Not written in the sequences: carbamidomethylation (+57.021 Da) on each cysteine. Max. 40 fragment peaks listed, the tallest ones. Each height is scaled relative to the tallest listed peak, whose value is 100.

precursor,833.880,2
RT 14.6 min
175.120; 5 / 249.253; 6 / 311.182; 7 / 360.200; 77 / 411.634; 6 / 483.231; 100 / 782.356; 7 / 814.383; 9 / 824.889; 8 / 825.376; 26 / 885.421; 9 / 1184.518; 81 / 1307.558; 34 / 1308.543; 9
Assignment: GPRGDP(ox)GEAGPQGDQGR
Reliability: 40%
Alternative assignments: something unlisted (confidence 60%)
Observed mass: 1665.745 Da
Marked peaks:
- y1, 175.120
- b3, 311.182
- y3, 360.200
- b5, 483.231
- b8, 782.356
- y8, 814.383
- p-18^2, 824.889
- p-17^2, 825.376
- y9, 885.421
- y12, 1184.518
- b14, 1307.558

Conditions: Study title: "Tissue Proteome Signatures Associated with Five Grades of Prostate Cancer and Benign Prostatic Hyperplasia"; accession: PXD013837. The sample material stems from Homo sapiens. Experimental condition: material: prostate tissue; clinical group: benign prostatic hyperplasia. The enzyme used for digestion was trypsin. Data were collected with HCD fragmentation on Q Exactive.